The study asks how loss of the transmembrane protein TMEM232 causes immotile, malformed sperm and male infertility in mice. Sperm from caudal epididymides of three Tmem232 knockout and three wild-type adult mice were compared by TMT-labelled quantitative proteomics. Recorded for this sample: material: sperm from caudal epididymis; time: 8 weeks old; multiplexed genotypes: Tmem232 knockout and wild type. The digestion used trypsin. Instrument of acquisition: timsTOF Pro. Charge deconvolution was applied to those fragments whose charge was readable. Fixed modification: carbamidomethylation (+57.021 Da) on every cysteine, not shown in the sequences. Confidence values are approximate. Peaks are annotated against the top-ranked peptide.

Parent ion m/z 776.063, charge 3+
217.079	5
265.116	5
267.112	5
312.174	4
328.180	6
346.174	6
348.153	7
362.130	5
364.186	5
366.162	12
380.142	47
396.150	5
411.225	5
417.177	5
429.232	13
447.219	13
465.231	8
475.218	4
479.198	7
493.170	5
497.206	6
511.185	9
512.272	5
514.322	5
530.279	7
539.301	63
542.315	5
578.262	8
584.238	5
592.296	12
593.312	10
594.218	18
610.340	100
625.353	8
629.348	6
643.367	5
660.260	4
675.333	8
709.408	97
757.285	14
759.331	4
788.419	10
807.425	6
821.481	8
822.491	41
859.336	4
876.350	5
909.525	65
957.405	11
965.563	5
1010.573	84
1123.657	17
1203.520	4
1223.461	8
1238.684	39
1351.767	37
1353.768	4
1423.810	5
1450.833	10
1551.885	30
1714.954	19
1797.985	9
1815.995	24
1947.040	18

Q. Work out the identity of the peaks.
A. {"312.174": "y2", "539.301": "y5", "610.340": "y6", "709.408": "y7", "822.491": "y8", "909.525": "y9", "1010.573": "y10", "1123.657": "y11", "1238.684": "y12", "1351.767": "y13", "1450.833": "y14", "1551.885": "y15", "1714.954": "y16", "1815.995": "y17", "1947.040": "y18", "217.079": "b2", "380.142": "b3", "511.185": "b4", "876.350": "b7", "1203.520": "b10", "593.312": "y6-NH3", "1797.985": "y17-H2O", "362.130": "b3-H2O", "493.170": "b4-H2O", "594.218": "b5-H2O", "757.285": "b6-H2O", "957.405": "b8-H2O", "265.116": "internal TY", "346.174": "internal YTV-H2O", "348.153": "internal TYT-H2O", "364.186": "internal YTV", "366.162": "internal TYT", "429.232": "internal TVID", "465.231": "internal TYTV", "497.206": "internal MTYT"}

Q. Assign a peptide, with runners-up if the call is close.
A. TDYMTYTVIDITSLVAGAVHR
Confidence in the match: 99%

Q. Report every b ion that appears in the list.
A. b2, b3, b4, b7 and b10.

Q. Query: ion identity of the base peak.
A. Peak m/z 610.340 -> y6: the last 6 residues (AGAVHR), charge 1+.

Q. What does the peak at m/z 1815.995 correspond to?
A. It is y17 at m/z 1815.995: the last 17 residues (TYTVIDITSLVAGAVHR), charge 1+.